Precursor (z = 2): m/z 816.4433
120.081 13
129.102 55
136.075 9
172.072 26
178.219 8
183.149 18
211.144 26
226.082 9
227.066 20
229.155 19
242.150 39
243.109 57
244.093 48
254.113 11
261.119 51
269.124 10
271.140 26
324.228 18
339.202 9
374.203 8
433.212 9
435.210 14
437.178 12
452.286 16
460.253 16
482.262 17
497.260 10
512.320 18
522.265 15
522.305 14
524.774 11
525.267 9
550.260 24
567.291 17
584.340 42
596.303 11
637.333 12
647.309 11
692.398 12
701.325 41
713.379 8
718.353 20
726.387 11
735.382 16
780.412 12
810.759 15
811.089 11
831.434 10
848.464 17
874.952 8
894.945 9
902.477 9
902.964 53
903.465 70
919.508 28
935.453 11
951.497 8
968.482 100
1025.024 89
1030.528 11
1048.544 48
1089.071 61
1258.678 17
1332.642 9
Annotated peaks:
b3 242.150
y2-18 243.109
y2-17 244.093
y2 261.119
int(PGN) 269.124
int(PLI) 324.228
y3 374.203
int(PLIQ) 452.286
int(PALAE) 482.262
b7-17 550.260
b7 567.291
y5 584.340
b8-17 647.309
y6 713.379
b9-17 718.353
b9 735.382
b10-17 831.434
b10 848.464
b11-17 902.477
b11 919.508
b12-18 1030.528
b12 1048.544
b14 1258.678
Possible sequences:
  IAGGPGNPALAEPLIQN (very strong, 99%)
Mods: none
Theoretical neutral mass: 1630.8679 Da
Mass error: +2.6 ppm
Matched intensity: 37%
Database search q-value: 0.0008
Protein match: Carbamoyl-phosphate synthase [ammonia], mitochondrial (CPS1, P31327)
Protein positions: 261-277
Taxon: Homo sapiens
Measured neutral mass: 1630.872 Da
Order not shown by the fragments: I1-G3, G4-N7, P8-A9, P13-L14, Q16-N17
Another precursor seems to contribute: NGVKIMGTSPLQIDRAEDRSIF (3+), giving b2 172.072, b3 271.140, b5 512.320, y4 522.305, y5 637.333

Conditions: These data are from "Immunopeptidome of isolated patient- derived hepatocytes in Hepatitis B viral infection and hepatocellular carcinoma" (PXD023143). Biological source: Homo sapiens. The sample: extract: HLA-I bound peptides (immunoprecipitation). Proteolytic digestion was not part of the sample preparation. Peptides were fragmented with HCD and the spectra were recorded on Orbitrap Fusion Lumos.